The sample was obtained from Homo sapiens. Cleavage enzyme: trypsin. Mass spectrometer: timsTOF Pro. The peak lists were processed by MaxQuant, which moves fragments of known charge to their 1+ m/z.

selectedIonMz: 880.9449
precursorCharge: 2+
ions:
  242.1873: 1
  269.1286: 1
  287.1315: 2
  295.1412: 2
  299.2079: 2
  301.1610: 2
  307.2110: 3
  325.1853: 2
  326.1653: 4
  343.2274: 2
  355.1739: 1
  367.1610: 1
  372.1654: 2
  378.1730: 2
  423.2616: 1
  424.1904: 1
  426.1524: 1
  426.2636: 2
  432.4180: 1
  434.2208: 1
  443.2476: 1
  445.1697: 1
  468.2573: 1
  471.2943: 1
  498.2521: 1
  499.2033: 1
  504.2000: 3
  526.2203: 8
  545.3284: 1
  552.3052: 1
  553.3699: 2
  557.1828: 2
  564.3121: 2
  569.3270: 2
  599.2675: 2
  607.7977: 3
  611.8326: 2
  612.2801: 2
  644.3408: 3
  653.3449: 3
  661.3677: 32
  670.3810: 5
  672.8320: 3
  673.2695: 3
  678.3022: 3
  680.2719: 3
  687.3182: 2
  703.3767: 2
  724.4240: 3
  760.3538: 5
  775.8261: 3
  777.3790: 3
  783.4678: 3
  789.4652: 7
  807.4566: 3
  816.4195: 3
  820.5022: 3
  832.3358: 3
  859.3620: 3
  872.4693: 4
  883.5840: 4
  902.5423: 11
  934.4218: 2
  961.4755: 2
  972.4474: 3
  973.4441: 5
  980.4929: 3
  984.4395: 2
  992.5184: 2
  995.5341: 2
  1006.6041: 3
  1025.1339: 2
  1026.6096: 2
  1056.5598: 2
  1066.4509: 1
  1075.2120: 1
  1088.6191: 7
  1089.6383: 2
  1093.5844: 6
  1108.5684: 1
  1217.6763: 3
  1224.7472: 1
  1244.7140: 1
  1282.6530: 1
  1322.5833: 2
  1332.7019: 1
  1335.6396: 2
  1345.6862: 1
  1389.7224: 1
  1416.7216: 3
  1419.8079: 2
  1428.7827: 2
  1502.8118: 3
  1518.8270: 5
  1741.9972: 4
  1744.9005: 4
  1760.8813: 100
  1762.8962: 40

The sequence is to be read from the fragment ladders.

A neutral mass of 1759.875 Da follows from the precursor at m/z 880.9449 with charge 2+.

We read the y series from the C-terminus, starting from water plus a proton (19.018):
y 564.3121: +545.2943 = an unassigned stretch
y 661.3677: +97.0556 = P
y 789.4652: +128.0975 = K
y 902.5423: +113.0771 = L/I
y 1088.6191: +186.0768 = W
y 1217.6763: +129.0572 = E
y 1332.7019: +115.0256 = D
y 1389.7224: +57.0205 = G
y 1502.8118: +113.0894 = L/I
Between the last y ion and the whole peptide (MH+): 258.07 = tentatively E + E

We read the b series from the N-terminus, starting from a proton (1.007):
b 673.2695: +672.2622 = an unassigned stretch
b 859.3620: +186.0925 = W
b 972.4474: +113.0854 = L/I

What the steps support is [258.07]LGDEWLKP[545.2943]; they leave the rest open. Read L as L or I.

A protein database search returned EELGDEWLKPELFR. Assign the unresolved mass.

258.07 = EE (calculated 258.085)
545.2943 = ELFR (calculated 545.296)
The whole peptide comes to 1759.878 Da, against 1759.875 measured.

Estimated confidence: firm
Interpreted peaks: b5-H2O 526.22, y4 564.31, y5-NH3 644.34, y5 661.37, b6 673.27, y6 789.47, y13^2 816.42, b7 859.36, y7 902.54, b8 972.45, y8 1088.62, y9 1217.68, y10 1332.70, y11 1389.72, y12 1502.81